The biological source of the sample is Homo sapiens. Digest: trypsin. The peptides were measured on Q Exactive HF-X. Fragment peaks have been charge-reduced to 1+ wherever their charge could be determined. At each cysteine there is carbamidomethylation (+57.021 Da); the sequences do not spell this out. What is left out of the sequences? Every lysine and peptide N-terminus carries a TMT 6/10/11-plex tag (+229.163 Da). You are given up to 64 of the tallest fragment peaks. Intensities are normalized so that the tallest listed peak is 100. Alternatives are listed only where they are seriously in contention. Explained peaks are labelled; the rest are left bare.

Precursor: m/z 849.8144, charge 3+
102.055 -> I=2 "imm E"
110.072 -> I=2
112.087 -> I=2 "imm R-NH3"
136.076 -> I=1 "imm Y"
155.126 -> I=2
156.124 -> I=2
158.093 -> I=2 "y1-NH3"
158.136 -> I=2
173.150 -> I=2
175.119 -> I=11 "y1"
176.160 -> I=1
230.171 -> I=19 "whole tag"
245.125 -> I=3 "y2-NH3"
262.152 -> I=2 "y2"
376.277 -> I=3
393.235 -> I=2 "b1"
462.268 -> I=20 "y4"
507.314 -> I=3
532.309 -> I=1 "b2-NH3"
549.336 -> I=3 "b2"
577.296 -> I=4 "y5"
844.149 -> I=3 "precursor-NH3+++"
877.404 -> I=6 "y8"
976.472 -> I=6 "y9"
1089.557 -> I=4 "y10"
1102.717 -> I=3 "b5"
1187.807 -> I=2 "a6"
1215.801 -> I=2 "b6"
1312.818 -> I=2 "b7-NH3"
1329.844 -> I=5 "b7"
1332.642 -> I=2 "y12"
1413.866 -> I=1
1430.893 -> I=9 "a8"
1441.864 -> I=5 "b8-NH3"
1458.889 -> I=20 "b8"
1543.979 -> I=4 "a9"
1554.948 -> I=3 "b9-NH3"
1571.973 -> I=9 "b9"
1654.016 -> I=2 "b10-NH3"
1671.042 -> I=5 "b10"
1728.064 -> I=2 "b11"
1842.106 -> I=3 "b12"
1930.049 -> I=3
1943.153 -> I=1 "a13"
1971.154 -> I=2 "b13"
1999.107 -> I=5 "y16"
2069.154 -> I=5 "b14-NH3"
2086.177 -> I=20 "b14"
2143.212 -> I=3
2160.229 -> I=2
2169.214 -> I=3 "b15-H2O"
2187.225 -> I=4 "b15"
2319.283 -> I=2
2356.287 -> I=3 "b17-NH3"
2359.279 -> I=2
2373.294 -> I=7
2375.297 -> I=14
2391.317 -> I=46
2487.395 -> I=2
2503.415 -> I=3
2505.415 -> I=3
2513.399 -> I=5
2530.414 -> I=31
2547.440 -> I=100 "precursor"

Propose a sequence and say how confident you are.
YRPVKLNEIVGNEDTVSR [0.99]